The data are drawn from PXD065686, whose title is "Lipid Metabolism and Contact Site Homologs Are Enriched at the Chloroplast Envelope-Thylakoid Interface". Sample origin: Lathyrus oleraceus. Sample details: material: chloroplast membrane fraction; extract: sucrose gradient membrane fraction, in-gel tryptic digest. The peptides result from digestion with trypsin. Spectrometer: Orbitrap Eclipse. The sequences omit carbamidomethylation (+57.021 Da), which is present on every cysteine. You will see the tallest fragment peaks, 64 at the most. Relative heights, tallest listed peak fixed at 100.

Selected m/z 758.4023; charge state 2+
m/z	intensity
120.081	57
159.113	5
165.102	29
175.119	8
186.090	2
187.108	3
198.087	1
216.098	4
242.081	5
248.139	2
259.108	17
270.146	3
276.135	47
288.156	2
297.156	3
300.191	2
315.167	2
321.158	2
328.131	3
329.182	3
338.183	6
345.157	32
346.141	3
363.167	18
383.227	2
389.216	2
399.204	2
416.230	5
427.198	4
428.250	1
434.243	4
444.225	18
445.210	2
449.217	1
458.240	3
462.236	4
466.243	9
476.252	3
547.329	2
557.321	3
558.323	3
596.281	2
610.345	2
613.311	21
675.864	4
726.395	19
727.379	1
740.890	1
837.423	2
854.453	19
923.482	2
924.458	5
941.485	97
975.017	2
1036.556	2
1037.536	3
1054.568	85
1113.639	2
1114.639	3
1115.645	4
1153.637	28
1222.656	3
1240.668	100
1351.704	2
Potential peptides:
* FQSVISQLFQYR | 99%
Modifications: none; Elemental formula: C71H106N18O19; Calculated mass: 1514.7882 Da; Precursor error: +1.2 ppm; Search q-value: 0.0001; Protein match: ATP-dependent Clp protease proteolytic subunit (KIW84_064407, A0A9D5AB12); Position in protein: 130-141; Protein's organism: Pisum sativum; Neutral mass: 1514.790 Da
Labelled peaks: 120.081 = immonium F | 159.113 = internal SV-CO | 175.119 = y1 | 187.108 = internal SV | 198.087 = internal QS-H2O | 216.098 = internal QS | 248.139 = a2 | 259.108 = b2-NH3 | 276.135 = b2 | 297.156 = internal QSV-H2O | 300.191 = internal SVI | 315.167 = internal QSV | 321.158 = y2-NH3 | 329.182 = internal ISQ | 338.183 = y2 | 345.157 = b3-H2O | 346.141 = b3-NH3 | 363.167 = b3 | 389.216 = internal QLF | 428.250 = internal QSVI | 434.243 = a4 | 444.225 = b4-H2O | 445.210 = b4-NH3 | 449.217 = y3-NH3 | 462.236 = b4 | 466.243 = y3 | 476.252 = internal SQLF | 596.281 = y4-NH3 | 613.311 = y4 | 675.864 = y11-H2O++ | 726.395 = y5 | 837.423 = y6-NH3 | 854.453 = y6 | 923.482 = y7-H2O | 924.458 = y7-NH3 | 941.485 = y7 | 1036.556 = y8-H2O | 1037.536 = y8-NH3 | 1054.568 = y8 | 1153.637 = y9 | 1222.656 = y10-H2O | 1240.668 = y10 | 1351.704 = y11-NH3